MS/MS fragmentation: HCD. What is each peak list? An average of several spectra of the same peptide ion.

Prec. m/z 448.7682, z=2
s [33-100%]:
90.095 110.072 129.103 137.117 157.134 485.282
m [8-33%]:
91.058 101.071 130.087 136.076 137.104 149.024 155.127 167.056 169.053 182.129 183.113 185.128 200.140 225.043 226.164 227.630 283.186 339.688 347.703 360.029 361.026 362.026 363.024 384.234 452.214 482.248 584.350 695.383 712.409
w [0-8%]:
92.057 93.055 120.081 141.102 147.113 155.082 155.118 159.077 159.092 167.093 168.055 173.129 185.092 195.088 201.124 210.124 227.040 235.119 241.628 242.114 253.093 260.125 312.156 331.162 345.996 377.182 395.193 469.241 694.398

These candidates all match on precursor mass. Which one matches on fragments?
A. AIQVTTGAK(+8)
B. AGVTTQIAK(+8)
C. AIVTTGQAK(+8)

A: AIQVTTGAK(+8). Match counts for b and y ions: 8 for A, 2 for B and 4 for C.

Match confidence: confident
Ions assigned: a2 157.13 | y5 485.28 | y1-H2O 137.12 | Imm-Q 101.07 | y4 384.23 | y3 283.19 | y1 155.13 | y6 584.35 | b2 185.13 | y7-NH3 695.38 | y7 712.41 | y2 226.16 | y7-H2O²⁺ 347.70 | y7-H2O 694.40 | int(TTG-H2O) 242.11 | int(TTG) 260.13 | int(TTGA) 331.16